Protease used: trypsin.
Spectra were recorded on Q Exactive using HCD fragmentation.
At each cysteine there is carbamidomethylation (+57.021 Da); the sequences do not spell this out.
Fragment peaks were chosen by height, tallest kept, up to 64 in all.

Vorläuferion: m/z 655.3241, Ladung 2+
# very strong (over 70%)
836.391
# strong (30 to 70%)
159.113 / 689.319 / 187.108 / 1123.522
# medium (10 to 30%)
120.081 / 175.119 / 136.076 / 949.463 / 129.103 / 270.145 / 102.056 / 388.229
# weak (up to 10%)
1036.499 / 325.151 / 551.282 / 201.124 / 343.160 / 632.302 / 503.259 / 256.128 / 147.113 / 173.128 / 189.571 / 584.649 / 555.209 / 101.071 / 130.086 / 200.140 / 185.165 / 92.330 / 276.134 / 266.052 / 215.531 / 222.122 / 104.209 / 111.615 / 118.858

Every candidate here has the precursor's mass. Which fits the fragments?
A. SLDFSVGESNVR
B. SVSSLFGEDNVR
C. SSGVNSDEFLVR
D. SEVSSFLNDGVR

Answer: B
Tally of matched b and y ions: 3 for A, 10 for B, 1 for C and 1 for D.

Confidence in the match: secure, 99%
Peak labels:
102.06 immonium E
120.08 immonium F
159.11 a(2)
173.13 int SL-CO
175.12 y(1)
187.11 b(2)
201.12 int SL
256.13 b(3)-H2O
343.16 b(4)-H2O
388.23 y(3)
503.26 y(4)
632.30 y(5)
689.32 y(6)
836.39 y(7)
949.46 y(8)
1036.50 y(9)
1123.52 y(10)